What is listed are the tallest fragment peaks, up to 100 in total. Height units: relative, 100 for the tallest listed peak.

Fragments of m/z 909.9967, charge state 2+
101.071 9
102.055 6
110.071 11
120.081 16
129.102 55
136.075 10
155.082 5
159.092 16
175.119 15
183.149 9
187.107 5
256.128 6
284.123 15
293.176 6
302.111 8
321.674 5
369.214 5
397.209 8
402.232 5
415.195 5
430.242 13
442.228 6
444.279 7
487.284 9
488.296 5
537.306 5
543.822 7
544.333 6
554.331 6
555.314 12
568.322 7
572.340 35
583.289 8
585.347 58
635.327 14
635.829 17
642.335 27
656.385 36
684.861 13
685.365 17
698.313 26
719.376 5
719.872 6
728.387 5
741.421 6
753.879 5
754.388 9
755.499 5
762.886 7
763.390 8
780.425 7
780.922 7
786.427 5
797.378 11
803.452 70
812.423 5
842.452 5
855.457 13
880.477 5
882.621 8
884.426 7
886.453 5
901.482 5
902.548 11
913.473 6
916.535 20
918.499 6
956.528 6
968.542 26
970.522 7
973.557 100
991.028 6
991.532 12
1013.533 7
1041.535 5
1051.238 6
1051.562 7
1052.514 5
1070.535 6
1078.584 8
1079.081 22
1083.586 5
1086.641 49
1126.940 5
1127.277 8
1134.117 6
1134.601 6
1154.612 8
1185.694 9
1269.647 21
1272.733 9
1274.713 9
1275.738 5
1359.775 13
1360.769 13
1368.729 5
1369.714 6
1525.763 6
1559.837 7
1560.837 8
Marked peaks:
175.12 → y1+
430.24 → y4+
902.55 → y8+
1559.84 → y14+
780.43 → y14++
901.48 → prec-NH3++
120.08 → Imm-F
159.09 → Imm-W
780.92 → y14++ 13C
1560.84 → y14+ 13C
Top hit: MKPGMWSVFLLVPTGR 0.90
Mods: none
Molecular formula: C85H135N21O19S2
Calculated monoisotopic mass: 1817.9685 Da
Precursor error: +5.7 ppm
Share of listed intensity explained: 9%
Bond coverage: 4 of 15
Protein: Radical SAM domain protein (Amuc_0792, B2UQ91)
Measured neutral mass: 1817.979 Da
Order not fixed by the main ion series: M1-K2, P3-V8, F9-V12, P13-G15
Likely interfering peptide: KTTLQPGEIWDVSSVLGIFAPGQKR [z=3] - b4+ 444.28, y4+ 488.30, b5+ 572.34, y5+ 585.35, y6+ 656.39, y7+ 803.45, b8+ 855.46, y8+ 916.54, b9+ 968.54, y9+ 973.56, y10+ 1086.64, b11+ 1269.65, y13+ 1359.78

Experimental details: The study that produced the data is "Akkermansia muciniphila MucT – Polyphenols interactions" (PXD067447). organism=Akkermansia muciniphila ATCC BAA-835. Experimental condition: strain: MucT (ATCC BAA-835); material: cells; medium: basal medium; treatment: vehicle control; time: 21 h. The protease here was trypsin. MS2 spectra: HCD, acquired on Orbitrap Exploris 480.